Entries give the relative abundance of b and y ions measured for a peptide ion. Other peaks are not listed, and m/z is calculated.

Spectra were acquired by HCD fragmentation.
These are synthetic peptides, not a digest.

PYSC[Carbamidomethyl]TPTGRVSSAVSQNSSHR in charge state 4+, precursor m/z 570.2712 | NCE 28
175.1190 / 154 = y1
261.1234 / 538 = b2
300.6461 / 154 = y5²⁺
348.1554 / 154 = b3
399.2099 / 384 = y3
408.1914 / 538 = y7²⁺
486.2419 / 538 = y4
557.2837 / 230 = y16³⁺
560.2662 / 77 = b10²⁺
600.2849 / 999 = y5
603.7822 / 77 = b11²⁺
644.3098 / 307 = y18³⁺
647.2982 / 230 = b12²⁺
673.3204 / 999 = y19³⁺
682.8168 / 922 = b13²⁺
727.6749 / 615 = y20³⁺
728.3434 / 615 = y6
732.3510 / 461 = b14²⁺
775.8670 / 154 = b15²⁺
815.3754 / 615 = y7
835.4219 / 692 = y16²⁺
885.9457 / 307 = y17²⁺
965.9611 / 77 = y18²⁺

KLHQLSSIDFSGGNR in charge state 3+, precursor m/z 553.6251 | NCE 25
175.1190 / 30 = y1
242.1863 / 20 = b2
245.6221 / 60 = y5²⁺
254.1555 / 20 = b4²⁺
310.6976 / 60 = b5²⁺
319.1562 / 140 = y6²⁺
346.1833 / 90 = y3
354.2136 / 130 = b6²⁺
376.6697 / 40 = y7²⁺
379.2452 / 70 = b3
397.7296 / 210 = b7²⁺
403.2048 / 589 = y4
433.2118 / 40 = y8²⁺
454.2716 / 330 = b8²⁺
490.2368 / 999 = y5
507.3038 / 50 = b4
511.7851 / 979 = b9²⁺
520.2438 / 20 = y10²⁺
585.3193 / 350 = b10²⁺
620.3879 / 50 = b5
628.8353 / 220 = b11²⁺
637.3052 / 500 = y6
640.8151 / 20 = y12²⁺
657.3461 / 30 = b12²⁺
707.4199 / 60 = b6
709.3445 / 30 = y13²⁺
752.3322 / 749 = y7
765.8866 / 20 = y14²⁺
794.4519 / 160 = b7
865.4163 / 50 = y8
907.5359 / 80 = b8
952.4483 / 50 = y9
1022.5629 / 170 = b9
1039.4803 / 30 = y10
1169.6313 / 20 = b10

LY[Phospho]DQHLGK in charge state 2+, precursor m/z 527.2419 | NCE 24
147.1128 / 170 = y1
204.1343 / 839 = y2
317.2183 / 500 = y3
349.1850 / 20 = y6²⁺
357.1210 / 859 = b2
369.1364 / 60 = b5²⁺
425.6784 / 50 = b6²⁺
454.1891 / 100 = b7²⁺
454.2773 / 280 = y4
470.6999 / 999 = y7²⁺
472.1479 / 440 = b3
582.3358 / 300 = y5
600.2065 / 130 = b4
697.3628 / 979 = y6
737.2654 / 420 = b5
850.3495 / 529 = b6
907.3710 / 180 = b7
940.3924 / 509 = y7

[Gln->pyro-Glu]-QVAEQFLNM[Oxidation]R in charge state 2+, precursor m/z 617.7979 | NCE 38
175.1190 / 500 = y1
211.1077 / 140 = b2
282.1448 / 719 = b3
322.1544 / 260 = y2
348.6785 / 20 = y5²⁺
411.1874 / 430 = b4
436.1973 / 999 = y3
539.2460 / 100 = b5
549.2814 / 789 = y4
686.3144 / 120 = b6
696.3497 / 709 = y5
824.4083 / 250 = y6
953.4509 / 50 = y7

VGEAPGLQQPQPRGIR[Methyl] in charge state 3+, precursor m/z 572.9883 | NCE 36
157.0972 / 120 = b2
189.1346 / 70 = y1
286.1397 / 130 = b3
357.1768 / 30 = b4
359.2401 / 20 = y3
419.2563 / 80 = y7²⁺
483.2856 / 50 = y8²⁺
547.3149 / 100 = y9²⁺
603.8569 / 80 = y10²⁺
612.3940 / 10 = y5
632.3677 / 320 = y11²⁺
680.8940 / 999 = y12²⁺
716.4126 / 150 = y13²⁺
780.9339 / 40 = y14²⁺
809.4446 / 180 = y15²⁺
837.5054 / 40 = y7